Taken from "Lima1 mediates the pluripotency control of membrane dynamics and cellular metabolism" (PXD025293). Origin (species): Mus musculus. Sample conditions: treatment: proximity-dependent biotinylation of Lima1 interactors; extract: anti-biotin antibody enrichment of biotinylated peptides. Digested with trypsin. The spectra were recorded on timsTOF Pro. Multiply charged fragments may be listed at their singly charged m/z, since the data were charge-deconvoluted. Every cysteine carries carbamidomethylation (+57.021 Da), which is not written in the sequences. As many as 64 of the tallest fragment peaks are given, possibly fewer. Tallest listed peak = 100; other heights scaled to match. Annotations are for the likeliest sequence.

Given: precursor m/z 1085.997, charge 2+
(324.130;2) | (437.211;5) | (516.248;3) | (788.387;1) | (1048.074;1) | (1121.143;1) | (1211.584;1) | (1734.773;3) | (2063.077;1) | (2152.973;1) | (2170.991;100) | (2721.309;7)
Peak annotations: y16 at 1734.773, b3 +DAH at 324.130, b4 +L at 437.211, b5-H2O at 516.248, prec at 2170.991
Rank 1: DAHLPPGSM(+15.99)AAVGLSWEECK
Estimated confidence: 60%
Competing matches: anything else - 40%